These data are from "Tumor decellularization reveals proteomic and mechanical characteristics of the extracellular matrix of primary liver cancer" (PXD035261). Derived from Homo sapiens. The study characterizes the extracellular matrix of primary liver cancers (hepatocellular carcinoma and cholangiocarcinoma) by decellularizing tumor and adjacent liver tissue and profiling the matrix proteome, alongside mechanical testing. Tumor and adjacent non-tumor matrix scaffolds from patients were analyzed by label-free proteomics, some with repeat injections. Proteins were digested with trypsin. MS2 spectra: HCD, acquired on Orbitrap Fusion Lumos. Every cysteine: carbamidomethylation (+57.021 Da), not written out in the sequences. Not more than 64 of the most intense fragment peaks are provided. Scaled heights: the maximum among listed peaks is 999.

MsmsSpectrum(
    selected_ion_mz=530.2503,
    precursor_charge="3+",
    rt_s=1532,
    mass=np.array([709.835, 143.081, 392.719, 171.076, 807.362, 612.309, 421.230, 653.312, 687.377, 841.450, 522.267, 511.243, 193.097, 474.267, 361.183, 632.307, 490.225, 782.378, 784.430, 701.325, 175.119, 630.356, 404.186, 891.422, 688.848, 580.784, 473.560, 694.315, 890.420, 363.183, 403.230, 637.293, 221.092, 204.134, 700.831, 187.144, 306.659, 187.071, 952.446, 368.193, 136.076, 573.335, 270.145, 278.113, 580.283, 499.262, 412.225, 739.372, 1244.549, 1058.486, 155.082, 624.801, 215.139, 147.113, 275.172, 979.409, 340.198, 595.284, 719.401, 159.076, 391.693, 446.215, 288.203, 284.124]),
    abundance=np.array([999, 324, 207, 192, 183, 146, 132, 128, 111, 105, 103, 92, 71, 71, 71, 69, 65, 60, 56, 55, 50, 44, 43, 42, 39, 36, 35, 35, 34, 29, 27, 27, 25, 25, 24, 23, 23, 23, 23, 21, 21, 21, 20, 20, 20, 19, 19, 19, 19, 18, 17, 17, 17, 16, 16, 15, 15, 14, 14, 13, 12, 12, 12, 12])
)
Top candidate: GP[+15.9949]P[+15.9949]GLRGDP[+15.9949]GFEGER (more likely than not, 75%)
Observed mass: 1587.729 Da
Marked peaks: a2 at 143.081, internal EG-CO at 159.076, b2 at 171.076, y1 at 175.119, internal EG at 187.071, b3 at 284.124, y3 at 361.183, b8²⁺ at 391.693, y7²⁺ at 404.186, y13³⁺ at 473.560, y4 at 490.225, y14³⁺ at 511.243, internal P[+15.9949]GLRGD at 612.309, y11²⁺ at 624.801, y5 at 637.293, y12²⁺ at 653.312, y6 at 694.315, y13-H2O²⁺ at 700.831, y13-NH3²⁺ at 701.325, y13²⁺ at 709.835, b8 at 782.378, y7 at 807.362, b10 at 952.446, y9 at 979.409